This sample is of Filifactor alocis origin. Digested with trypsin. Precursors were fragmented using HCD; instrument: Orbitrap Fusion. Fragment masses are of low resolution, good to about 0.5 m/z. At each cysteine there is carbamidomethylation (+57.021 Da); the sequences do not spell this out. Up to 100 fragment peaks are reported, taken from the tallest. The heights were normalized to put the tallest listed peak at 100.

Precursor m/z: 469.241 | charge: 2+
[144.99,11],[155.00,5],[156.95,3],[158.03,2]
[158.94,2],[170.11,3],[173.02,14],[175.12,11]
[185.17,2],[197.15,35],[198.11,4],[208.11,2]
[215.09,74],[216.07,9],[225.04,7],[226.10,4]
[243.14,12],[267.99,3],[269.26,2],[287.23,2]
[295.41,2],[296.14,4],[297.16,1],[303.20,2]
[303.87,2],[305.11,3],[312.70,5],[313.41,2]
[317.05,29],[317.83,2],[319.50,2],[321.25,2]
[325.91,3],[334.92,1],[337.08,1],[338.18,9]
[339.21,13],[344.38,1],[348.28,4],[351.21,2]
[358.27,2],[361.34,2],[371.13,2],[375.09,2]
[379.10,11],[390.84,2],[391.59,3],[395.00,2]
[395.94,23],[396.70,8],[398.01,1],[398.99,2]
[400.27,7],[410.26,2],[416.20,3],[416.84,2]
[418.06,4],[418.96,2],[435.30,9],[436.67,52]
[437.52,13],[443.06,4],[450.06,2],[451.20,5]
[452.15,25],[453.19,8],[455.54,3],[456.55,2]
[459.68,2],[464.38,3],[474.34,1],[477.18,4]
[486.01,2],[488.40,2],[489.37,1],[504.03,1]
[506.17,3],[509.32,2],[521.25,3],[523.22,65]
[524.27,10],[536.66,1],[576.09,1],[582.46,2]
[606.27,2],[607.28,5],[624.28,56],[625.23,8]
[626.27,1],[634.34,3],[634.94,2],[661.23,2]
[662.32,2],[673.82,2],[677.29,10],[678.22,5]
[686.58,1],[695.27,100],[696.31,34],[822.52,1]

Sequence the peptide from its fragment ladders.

At charge 2+, a precursor m/z of 469.241 gives a neutral mass of 936.467 Da.

y-ion series, C-terminus onward, starting at 19.018 (water plus a proton):
y1 175.12: +156.10 = R
y2 338.18: +163.06 = Y
y3 452.15: +113.97 = N
y4 523.22: +71.07 = A
y5 624.28: +101.06 = T
y6 695.27: +70.99 = A
Last y ion to whole peptide (MH+): 242.20 = a gap, perhaps E + L/I, or K/Q + N

Combined: {242.20}ATANYR. These steps give only the mass of each gap.

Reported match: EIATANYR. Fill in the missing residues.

The gap of 242.20 is EI, calculated 242.127.
Peptide mass: 936.466 Da (calculated).

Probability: 0.99
Ions assigned: 175.12 [y1] | 215.09 [a2] | 225.04 [b2-H2O] | 243.14 [b2] | 296.14 [b3-H2O] | 312.70 [y5(2+)] | 338.18 [y2] | 339.21 [y6-H2O(2+)] | 348.28 [y6(2+)] | 452.15 [y3] | 453.19 [y3+i] | 506.17 [y4-NH3] | 523.22 [y4] | 524.27 [y4+i] | 606.27 [y5-H2O] | 607.28 [y5-NH3] | 624.28 [y5] | 625.23 [y5+i] | 677.29 [y6-H2O] | 695.27 [y6] | 696.31 [y6+i]